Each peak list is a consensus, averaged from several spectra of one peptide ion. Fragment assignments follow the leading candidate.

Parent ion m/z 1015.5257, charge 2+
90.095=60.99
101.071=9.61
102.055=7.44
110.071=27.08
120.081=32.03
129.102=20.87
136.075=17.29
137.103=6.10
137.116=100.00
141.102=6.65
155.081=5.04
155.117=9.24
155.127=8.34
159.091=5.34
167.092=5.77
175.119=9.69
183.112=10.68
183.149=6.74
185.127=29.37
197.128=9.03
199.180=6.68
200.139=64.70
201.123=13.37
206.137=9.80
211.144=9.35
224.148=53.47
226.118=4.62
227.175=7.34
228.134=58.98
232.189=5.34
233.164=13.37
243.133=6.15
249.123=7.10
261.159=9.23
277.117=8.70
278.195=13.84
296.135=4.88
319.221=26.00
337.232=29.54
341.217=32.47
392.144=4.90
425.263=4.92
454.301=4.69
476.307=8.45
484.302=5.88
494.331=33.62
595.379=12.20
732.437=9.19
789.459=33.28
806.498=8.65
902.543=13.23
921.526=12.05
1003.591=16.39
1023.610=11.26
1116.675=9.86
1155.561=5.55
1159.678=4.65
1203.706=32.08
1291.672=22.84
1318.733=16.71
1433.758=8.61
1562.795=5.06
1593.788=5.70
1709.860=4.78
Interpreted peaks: 102.06 -> imm E; 110.07 -> imm H; 120.08 -> imm F; 1291.67 -> y12-H2O
Candidate sequences:
1) SK[+0.9840]IFEDN[+0.9840]SLTIGHTPLVR[+0.9840], low, 60%

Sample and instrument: Sample origin: Escherichia coli. Dissociation method: HCD.